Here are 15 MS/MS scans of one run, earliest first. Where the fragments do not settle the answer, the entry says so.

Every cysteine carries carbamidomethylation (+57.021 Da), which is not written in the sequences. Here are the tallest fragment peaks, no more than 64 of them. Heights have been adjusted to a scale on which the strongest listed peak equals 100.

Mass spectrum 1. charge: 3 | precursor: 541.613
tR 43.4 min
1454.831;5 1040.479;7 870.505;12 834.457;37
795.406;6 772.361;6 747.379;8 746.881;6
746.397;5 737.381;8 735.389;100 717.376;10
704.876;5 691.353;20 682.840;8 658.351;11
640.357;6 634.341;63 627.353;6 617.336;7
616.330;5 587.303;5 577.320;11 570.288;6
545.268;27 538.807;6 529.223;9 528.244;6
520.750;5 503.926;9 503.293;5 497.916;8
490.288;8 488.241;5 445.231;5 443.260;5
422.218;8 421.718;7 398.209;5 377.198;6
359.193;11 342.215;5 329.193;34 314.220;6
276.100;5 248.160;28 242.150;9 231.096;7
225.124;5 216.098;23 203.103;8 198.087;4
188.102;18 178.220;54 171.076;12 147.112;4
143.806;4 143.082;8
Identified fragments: 147.112 [y1], 248.160 [y2], 377.198 [y3], 490.288 [y4], 577.320 [y5], 634.341 [y6], 735.389 [y7], 834.457 [y8], 538.807 [y9²⁺], 216.098 [b2], 359.193 [y3-H2O], 616.330 [y6-H2O], 717.376 [y7-H2O], 198.087 [b2-H2O], 529.223 [b5-H2O], 188.102 [a2], 203.103 [int(TT)], 231.096 [int(TE)], 314.220 [int(K(gg)V-CO)], 342.215 [int(K(gg)V)], 443.260 [int(TK(gg)V)]
ID: NTETTK(gg)VTGSLETK (0.99)

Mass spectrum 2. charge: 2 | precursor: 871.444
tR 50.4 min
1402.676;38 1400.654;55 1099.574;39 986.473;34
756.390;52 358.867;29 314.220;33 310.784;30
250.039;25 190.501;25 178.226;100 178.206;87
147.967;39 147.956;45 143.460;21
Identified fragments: 986.473 [y7], 1099.574 [y8], 1400.654 [y10], 756.390 [b5], 314.220 [a2]
ID: K(gg)VDWLTEK(gg)MHAR (0.40)

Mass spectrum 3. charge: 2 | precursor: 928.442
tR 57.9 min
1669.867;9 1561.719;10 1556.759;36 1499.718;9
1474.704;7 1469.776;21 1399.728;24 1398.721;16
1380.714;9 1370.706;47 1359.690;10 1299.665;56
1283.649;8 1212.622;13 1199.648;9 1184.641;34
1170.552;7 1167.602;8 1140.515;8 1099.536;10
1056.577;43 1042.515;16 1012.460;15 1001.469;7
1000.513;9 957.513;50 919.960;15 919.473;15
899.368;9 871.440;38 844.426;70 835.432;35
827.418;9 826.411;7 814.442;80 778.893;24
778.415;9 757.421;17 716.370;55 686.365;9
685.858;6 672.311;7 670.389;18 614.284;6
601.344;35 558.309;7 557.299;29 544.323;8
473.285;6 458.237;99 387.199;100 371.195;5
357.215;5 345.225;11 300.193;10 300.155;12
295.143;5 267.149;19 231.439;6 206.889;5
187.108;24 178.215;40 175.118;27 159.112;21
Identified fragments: 175.118 [y1], 345.225 [y3], 473.285 [y4], 544.323 [y5], 601.344 [y6], 716.370 [y7], 844.426 [y8], 957.513 [y9], 1199.648 [y10], 1359.690 [y11], 1474.704 [y12], 1561.719 [y13], 295.143 [b2], 899.368 [b6], 1012.460 [b7], 1140.515 [b8], 267.149 [a2]
ID: FFSDCK(gg)IQN(deam)GAQGIR (0.85)

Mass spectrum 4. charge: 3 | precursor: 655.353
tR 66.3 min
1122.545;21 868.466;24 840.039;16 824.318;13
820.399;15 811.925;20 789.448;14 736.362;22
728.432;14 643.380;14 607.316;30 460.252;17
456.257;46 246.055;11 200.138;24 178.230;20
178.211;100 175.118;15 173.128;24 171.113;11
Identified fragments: 175.118 [y1], 460.252 [y4], 607.316 [y5], 736.362 [y6], 1122.545 [y9], 811.925 [y13²⁺], 868.466 [y14²⁺], 456.257 [b8-NH3²⁺], 200.138 [a2]
ID: NLLHHILSGK(gg)EFGVER isolated at M+1 (0.95)

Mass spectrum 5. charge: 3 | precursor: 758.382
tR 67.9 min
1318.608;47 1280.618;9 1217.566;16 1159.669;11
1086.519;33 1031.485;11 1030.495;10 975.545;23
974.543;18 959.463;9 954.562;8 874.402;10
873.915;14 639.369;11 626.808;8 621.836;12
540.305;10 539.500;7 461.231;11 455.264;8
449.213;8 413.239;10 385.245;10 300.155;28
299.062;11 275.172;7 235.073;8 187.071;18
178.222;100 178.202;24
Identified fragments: 461.231 [y4], 1086.519 [y8], 1217.566 [y9], 1318.608 [y10], 873.915 [y15²⁺], 187.071 [b2], 300.155 [b3], 413.239 [b4], 385.245 [a4]
ID: GEILIGGQSVTMGYYK(gg)NEAK isolated at M+1 (0.85)

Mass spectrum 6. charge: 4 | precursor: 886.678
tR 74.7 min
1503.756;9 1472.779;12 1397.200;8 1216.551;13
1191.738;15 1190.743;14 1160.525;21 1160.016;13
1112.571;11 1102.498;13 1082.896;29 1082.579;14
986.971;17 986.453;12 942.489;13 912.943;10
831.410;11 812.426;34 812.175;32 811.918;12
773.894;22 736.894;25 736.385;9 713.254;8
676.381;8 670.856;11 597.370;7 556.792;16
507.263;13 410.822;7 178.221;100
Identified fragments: 773.894 [y14²⁺], 831.410 [y15²⁺], 912.943 [y16²⁺], 986.453 [y17²⁺], 942.489 [b7], 507.263 [b8²⁺], 1112.571 [b9], 556.792 [b9²⁺], 670.856 [b11²⁺], 736.385 [y6-NH3]
ID: LK(gg)YQHTGAVLDCAFYDPTHAWSGGLDHQLK isolated at M+1 (0.90)

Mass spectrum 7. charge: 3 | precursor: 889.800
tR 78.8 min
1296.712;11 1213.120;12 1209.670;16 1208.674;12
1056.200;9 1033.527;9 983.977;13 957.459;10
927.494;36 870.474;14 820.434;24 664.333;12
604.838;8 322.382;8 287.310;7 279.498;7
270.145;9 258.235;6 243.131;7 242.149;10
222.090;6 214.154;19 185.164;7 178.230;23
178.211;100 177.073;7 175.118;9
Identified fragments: 175.118 [y1], 870.474 [y6], 927.494 [y7], 1208.674 [y10], 604.838 [y10²⁺], 957.459 [y16²⁺], 1213.120 [y21²⁺], 242.149 [b2], 214.154 [a2], 1209.670 [y10 isotope]
ID: QLPLTSICLETDSPALGPEK(gg)QVR isolated at M+1 (0.90)

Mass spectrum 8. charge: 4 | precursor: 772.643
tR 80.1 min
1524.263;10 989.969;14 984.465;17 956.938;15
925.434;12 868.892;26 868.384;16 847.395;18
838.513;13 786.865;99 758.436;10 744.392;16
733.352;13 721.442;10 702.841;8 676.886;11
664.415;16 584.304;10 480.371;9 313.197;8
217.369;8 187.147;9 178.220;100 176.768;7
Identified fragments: 733.352 [y7], 847.395 [y8], 984.465 [y9], 786.865 [y14²⁺], 868.384 [y15²⁺], 664.415 [b6], 721.442 [b7], 676.886 [b11²⁺], 313.197 [a3], 868.892 [y15²⁺ isotope]
ID: SRPPLLGFK(gg)ELYPAFCIHNGGSDLER (0.90)

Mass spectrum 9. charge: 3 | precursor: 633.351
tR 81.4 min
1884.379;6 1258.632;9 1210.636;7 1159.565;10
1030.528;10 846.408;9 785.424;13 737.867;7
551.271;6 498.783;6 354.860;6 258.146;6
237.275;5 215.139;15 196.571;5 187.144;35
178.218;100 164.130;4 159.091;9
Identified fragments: 846.408 [y6], 1030.528 [y8], 1159.565 [y9], 1258.632 [y10], 785.424 [y13²⁺], 215.139 [b2], 187.144 [a2]
ID: TIIPTLVEAIK(gg)EQDGR isolated at M+1 (0.90)

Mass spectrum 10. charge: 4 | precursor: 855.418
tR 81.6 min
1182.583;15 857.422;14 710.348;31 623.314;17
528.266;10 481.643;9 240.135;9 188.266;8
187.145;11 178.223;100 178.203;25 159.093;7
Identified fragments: 623.314 [y5], 710.348 [y6], 857.422 [y7], 528.266 [y9²⁺], 1182.583 [b19²⁺], 240.135 [b3-H2O], 159.093 [imm W]
ID: ASVWQK(gg)DQLVTQLHWQEN(deam)GPTFSSTPYR (0.50)

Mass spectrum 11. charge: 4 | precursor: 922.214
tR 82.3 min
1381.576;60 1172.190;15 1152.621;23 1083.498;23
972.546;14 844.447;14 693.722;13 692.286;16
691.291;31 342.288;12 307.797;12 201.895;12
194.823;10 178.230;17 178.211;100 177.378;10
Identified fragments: 1381.576 [y12], 691.291 [y12²⁺], 844.447 [b8], 972.546 [b9], 1152.621 [b19²⁺]
ID: KTSEVDLAKPLVK(gg)FIQQTYPSGGEEQAQYCR isolated at M+1 (0.40); alternatively KTSEVDLAK(gg)PLVKFIQQTYPSGGEEQAQYCR isolated at M+1 (0.15); alternatively K(gg)TSEVDLAKPLVKFIQQTYPSGGEEQAQYCR isolated at M+1 (0.05)
These differ only in where the modification sits.

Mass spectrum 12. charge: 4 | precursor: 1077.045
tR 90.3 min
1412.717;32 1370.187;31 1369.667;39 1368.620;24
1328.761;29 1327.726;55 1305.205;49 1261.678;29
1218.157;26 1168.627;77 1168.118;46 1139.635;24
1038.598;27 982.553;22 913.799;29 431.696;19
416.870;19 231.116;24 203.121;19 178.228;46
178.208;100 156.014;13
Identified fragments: 1327.726 [y11], 1038.598 [y16²⁺], 1139.635 [y18²⁺], 1168.118 [y19²⁺], 231.116 [b2], 1368.620 [b13], 203.121 [a2], 1168.627 [y19²⁺ isotope]
ID: VMEPDPNSENIAAISQSSVGSDLFVFK(gg)PSEPRPLYIQK isolated at M+1 (0.55)

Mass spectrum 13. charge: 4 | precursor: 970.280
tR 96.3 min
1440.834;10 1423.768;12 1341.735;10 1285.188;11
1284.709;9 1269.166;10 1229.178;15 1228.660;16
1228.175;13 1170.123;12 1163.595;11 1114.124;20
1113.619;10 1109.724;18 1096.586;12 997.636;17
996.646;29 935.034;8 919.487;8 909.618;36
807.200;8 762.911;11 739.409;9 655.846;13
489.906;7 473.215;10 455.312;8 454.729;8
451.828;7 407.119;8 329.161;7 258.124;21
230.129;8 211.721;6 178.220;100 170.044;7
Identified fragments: 909.618 [y9], 455.312 [y9²⁺], 996.646 [y10], 1109.724 [y11], 1440.834 [y14], 1113.619 [y21²⁺], 1228.175 [y23²⁺], 1284.709 [y24²⁺], 258.124 [b2], 329.161 [b3], 473.215 [b5], 655.846 [b12²⁺], 1423.768 [b13], 762.911 [b14²⁺], 230.129 [a2], 739.409 [int(PK(gg)GTIQ)], 1114.124 [y21²⁺ isotope]
ID: AWAGSPK(gg)GTIQVITQGTSLK(gg)NAGNCLSPAVIVGLLK (0.30)

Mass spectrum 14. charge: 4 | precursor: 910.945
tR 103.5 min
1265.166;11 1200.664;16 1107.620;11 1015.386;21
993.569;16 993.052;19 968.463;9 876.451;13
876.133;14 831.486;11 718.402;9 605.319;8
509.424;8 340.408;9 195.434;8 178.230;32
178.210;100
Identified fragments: 605.319 [y5], 718.402 [y6], 831.486 [y7], 993.052 [y16²⁺], 1015.386 [b10]
ID: DGSGDSHPDFPEDADIDLKDVDK(gg)ILLITEDLK isolated at M+1 (0.30); alternatively DGSGDSHPDFPEDADIDLK(gg)DVDKILLITEDLK isolated at M+1 (0.30)
These differ only in where the modification sits.

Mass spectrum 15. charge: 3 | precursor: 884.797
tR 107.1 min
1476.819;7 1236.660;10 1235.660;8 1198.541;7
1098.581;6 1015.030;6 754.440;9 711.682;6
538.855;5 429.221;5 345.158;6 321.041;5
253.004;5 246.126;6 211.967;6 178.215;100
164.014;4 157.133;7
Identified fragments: 1235.660 [y9], 1476.819 [y11], 345.158 [b3], 157.133 [a2], 1236.660 [y9 isotope]
ID: ALCIDQLDVFLQK(gg)ETQIFVEK isolated at M+1 (0.45); alternatively ALCIDQLDVFLQKETQIFVEK(gg) isolated at M+1 (0.15)
These differ only in where the modification sits.

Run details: Sampled organism(s): Homo sapiens. Conditions of this sample: strain: HEK293T; material: cells; genotype: mysterin RING finger mutant (H4014N) overexpression; extract: K-ε-GG ubiquitin remnant peptide enrichment. Digestion was done with trypsin. Measured on Orbitrap Fusion Lumos (HCD).